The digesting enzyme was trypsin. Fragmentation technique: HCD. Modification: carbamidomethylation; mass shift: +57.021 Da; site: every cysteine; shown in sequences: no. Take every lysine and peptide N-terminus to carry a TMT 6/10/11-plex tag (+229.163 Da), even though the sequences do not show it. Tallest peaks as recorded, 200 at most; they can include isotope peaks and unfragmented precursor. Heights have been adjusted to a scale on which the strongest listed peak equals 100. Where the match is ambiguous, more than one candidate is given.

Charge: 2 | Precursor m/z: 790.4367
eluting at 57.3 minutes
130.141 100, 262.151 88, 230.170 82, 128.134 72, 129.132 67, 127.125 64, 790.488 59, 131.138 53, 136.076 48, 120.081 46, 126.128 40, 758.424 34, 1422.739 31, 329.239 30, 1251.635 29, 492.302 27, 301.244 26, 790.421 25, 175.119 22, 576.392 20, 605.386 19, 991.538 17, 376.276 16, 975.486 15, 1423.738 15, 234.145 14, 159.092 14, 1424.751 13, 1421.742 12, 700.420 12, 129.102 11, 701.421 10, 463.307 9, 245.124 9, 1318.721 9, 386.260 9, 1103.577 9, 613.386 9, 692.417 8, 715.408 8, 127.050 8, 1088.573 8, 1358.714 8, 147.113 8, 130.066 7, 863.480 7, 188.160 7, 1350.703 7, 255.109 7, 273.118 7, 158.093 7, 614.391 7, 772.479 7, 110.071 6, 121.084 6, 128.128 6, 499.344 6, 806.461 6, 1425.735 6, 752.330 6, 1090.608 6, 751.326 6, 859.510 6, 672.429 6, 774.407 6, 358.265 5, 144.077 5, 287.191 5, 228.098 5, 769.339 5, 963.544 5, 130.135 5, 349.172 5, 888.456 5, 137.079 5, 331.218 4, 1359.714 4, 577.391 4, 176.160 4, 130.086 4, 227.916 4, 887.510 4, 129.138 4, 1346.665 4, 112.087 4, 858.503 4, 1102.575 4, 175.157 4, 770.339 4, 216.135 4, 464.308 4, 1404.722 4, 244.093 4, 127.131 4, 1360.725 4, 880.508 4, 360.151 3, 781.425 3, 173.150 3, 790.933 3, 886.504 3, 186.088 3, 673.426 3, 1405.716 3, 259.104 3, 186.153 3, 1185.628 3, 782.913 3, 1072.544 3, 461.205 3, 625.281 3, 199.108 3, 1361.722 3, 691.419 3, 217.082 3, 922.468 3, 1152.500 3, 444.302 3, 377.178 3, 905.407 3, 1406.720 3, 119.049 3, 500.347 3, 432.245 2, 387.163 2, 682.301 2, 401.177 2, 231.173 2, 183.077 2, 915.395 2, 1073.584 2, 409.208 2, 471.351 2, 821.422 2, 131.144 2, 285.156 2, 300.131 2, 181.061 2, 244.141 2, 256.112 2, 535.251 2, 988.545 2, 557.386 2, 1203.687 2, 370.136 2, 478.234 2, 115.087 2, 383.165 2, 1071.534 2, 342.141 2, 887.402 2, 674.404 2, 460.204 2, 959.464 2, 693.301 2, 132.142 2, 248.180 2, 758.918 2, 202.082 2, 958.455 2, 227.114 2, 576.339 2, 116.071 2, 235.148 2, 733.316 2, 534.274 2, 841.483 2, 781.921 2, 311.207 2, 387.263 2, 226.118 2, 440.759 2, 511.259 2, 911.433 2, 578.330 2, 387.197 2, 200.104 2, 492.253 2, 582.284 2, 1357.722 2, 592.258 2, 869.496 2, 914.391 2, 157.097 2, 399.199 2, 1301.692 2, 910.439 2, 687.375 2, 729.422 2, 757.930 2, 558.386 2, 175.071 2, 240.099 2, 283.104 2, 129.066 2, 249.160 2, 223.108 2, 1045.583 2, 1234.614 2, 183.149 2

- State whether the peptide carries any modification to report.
  Nope.

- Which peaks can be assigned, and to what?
  175.119 y1; 262.151 y2; 377.178 y3; 774.407 y7; 888.456 y8; 975.486 y9; 1088.573 y10; 1251.635 y11; 329.239 b1; 492.302 b2; 605.386 b3; 692.417 b4; 806.461 b5; 863.480 b6; 991.538 b7; 1090.608 b8; 1203.687 b9; 1318.721 b10; 158.093 y1-NH3; 244.141 y2-H2O; 245.124 y2-NH3; 360.151 y3-NH3; 958.455 y9-NH3; 1071.534 y10-NH3; 1234.614 y11-NH3; 674.404 b4-H2O; 1073.584 b8-NH3; 1301.692 b10-NH3; 301.244 a1; 963.544 a7; 781.425 precursor-H2O²⁺; 186.088 internal GQ; 202.082 internal SN; 259.104 internal SNG; 285.156 internal GQV; 300.131 internal NGQ; 387.163 internal SNGQ; 399.199 internal NGQV; 112.087 R-NH3 immonium; 136.076 Y immonium; 230.170 cleaved tag; 126.128 reporter; 127.125 reporter; 127.131 reporter; 128.128 reporter; 128.134 reporter; 129.132 reporter; 129.138 reporter; 130.135 reporter; 130.141 reporter; 131.138 reporter; 131.144 reporter; 132.142 reporter M+1; 137.079 Y immonium M+1; 231.173 cleaved tag M+1; 781.921 precursor-H2O²⁺ M+1; 959.464 y9-NH3 M+1

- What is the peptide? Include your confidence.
  VYISNGQVLDSR
Match probability: 99%

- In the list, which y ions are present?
  y1, y2, y3, y7, y8, y9, y10 and y11.